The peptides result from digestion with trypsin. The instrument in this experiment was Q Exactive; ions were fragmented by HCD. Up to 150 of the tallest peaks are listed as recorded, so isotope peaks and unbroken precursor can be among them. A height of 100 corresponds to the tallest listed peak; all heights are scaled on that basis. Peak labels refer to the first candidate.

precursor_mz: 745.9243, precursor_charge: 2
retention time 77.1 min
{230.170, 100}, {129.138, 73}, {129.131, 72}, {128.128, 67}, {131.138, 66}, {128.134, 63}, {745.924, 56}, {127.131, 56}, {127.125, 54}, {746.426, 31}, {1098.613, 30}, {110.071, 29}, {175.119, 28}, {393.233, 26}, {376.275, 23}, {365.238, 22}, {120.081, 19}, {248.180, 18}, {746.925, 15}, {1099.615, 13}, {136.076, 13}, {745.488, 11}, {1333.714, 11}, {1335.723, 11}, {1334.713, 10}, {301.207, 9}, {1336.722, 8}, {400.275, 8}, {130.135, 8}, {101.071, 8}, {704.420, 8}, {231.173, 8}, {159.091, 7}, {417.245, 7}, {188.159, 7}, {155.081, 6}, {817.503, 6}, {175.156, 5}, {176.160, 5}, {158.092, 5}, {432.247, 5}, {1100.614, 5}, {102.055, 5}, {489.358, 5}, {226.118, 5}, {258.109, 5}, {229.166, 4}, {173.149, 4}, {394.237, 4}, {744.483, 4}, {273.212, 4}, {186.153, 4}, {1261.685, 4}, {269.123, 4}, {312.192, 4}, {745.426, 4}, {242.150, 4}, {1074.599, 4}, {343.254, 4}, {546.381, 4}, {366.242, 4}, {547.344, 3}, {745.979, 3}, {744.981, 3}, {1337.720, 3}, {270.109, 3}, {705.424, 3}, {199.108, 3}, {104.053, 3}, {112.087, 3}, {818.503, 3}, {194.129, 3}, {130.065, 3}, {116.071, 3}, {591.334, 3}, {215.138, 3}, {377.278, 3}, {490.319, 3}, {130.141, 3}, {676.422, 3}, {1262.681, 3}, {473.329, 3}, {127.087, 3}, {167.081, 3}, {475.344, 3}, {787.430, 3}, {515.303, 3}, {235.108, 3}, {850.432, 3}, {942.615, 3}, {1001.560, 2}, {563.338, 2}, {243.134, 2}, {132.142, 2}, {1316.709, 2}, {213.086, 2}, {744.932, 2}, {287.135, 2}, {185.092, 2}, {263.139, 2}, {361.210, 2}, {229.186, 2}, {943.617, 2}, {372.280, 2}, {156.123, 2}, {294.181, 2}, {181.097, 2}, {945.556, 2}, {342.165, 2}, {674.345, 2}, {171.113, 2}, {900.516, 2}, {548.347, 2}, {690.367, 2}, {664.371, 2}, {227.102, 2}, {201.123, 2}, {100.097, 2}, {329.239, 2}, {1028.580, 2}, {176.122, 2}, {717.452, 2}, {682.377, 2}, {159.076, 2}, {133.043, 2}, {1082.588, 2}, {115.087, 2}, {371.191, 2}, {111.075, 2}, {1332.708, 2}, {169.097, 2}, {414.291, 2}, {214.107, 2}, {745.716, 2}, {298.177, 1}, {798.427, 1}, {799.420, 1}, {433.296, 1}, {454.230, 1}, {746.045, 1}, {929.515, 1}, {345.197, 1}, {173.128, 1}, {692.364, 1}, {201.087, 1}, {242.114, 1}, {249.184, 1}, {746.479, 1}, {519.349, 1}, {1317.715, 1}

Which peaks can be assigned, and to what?
101.071 = Q immonium, 102.055 = E immonium, 112.087 = R-17 immonium, 127.125 = reporter, 127.131 = reporter, 128.128 = reporter, 128.134 = reporter, 129.131 = reporter, 129.138 = reporter, 130.135 = reporter, 130.141 = reporter, 131.138 = reporter, 132.142 = reporter iso1, 136.076 = Y immonium, 158.092 = y1-17, 175.119 = y1, 176.122 = y1 iso1, 230.170 = whole tag, 231.173 = whole tag iso1, 287.135 = y2-17, 294.181 = internal-PTL-18, 312.192 = internal-PTL, 365.238 = a1, 366.242 = a1 iso1, 371.191 = internal-LQE, 393.233 = b1, 394.237 = b1 iso1, 417.245 = y3, 563.338 = a3, 591.334 = b3, 674.345 = y5, 676.422 = a4, 682.377 = internal-PTLLQE, 704.420 = b4, 705.424 = b4 iso1, 745.924 = p^2, 746.426 = p^2 iso1, 746.925 = p^2 iso2, 787.430 = y6, 817.503 = b5, 818.503 = b5 iso1, 900.516 = y7, 945.556 = b6, 1001.560 = y8, 1074.599 = b7, 1098.613 = y9, 1099.615 = y9 iso1, 1100.614 = y9 iso2

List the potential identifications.
[+229.1629]-YPTLLQELER
Est. probability: 99%
Lower-ranked matches: -

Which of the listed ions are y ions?
y1, y3, y5, y6, y7, y8 and y9.

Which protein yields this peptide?
Rac/Cdc42 guanine nucleotide exchange factor 6 (ARHGEF6, I3J3D5), residues 375 to 384.

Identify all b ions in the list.
b1, b3, b4, b5, b6 and b7.